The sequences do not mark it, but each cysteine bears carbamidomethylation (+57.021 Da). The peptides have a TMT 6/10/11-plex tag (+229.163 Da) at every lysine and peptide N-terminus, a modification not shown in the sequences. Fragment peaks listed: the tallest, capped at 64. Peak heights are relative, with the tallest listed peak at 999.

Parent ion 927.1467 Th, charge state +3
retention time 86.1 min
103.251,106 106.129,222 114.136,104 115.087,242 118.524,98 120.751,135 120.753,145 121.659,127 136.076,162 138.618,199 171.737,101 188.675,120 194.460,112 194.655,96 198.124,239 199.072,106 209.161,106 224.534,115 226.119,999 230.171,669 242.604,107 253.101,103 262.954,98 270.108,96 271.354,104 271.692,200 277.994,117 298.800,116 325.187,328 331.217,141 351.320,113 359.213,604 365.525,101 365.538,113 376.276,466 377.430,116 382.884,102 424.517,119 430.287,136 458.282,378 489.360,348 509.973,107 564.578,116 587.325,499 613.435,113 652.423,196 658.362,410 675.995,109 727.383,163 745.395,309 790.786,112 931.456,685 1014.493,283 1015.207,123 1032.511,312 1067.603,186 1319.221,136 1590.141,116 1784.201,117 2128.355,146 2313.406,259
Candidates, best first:
#1 EVEASADTVPQVEEGVEEYLK: secure, 99%
Modified residues: only the fixed ones
Formula: C116[13C]8H197N25[15N]2O44
Precursor error: -1.2 ppm
Intensity explained: 58%
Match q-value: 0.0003
Source protein: DNA repair endonuclease XPF (mei-9, Q24087)
Residues: 20-40
Protein's organism: Drosophila melanogaster
Residues the ladder does not order: A6-D7, V9-E18
Fragment ions:
- imm. Y, 136.076
- int PQ-CO, 198.124
- int PQ, 226.119
- intact tag, 230.171
- int VPQ, 325.187
- a1, 331.217
- b1, 359.213
- y1, 376.276
- a2, 430.287
- b2, 458.282
- y2, 489.360
- b3, 587.325
- y3, 652.423
- b4, 658.362
- b5-H2O, 727.383
- b5, 745.395
- b7, 931.456
- b8-H2O, 1014.493
- b8, 1032.511

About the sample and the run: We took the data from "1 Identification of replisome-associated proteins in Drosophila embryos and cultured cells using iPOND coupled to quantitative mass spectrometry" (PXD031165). The origin of the sample is Drosophila melanogaster. Digestion was done with trypsin. MS/MS fragmentation: HCD.